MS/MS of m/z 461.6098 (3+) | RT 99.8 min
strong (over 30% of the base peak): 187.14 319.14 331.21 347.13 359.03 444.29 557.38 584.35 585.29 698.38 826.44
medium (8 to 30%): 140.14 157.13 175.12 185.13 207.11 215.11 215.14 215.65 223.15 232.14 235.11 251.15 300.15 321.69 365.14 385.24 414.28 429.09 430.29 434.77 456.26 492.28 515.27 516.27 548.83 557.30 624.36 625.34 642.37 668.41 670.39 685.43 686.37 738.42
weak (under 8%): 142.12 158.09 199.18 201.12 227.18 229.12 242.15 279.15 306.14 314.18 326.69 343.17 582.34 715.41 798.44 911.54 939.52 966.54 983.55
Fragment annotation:
585.29 b5
557.38 y5
444.29 y4
331.21 y3
826.44 b7
698.38 b6
175.12 y1
668.41 y6-NH3
232.14 y2
557.30 a5
456.26 b4
670.39 a6
685.43 y6
215.11 y2-NH3
798.44 a7
343.17 b3
939.52 b8
314.18 y3-NH3
158.09 y1-NH3
911.54 a8
Match: GREIELQLLVGR
Estimated probability: 99%
Elemental formula: C60H107N19O18
Calculated monoisotopic mass: 1381.8041 Da
Precursor error: +2.5 ppm
Matched intensity: 35%
Bond coverage: 9 of 11
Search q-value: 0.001
From protein: McrD (methyl-coenzyme M reductase operon protein D) (mcrD, A0AAT8XUI9)
Observed mass: 1381.808 Da
Residues whose order the peaks leave open: G1-E3

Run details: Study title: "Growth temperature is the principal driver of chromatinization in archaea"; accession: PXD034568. Sample details: organism: Methanomassiliicoccus luminyensis; strain: DSM 25720; material: cells; extract: whole cell extract; time: 10 days growth. Proteolysis was carried out with trypsin. Instrument: Q Exactive (fragmentation by HCD).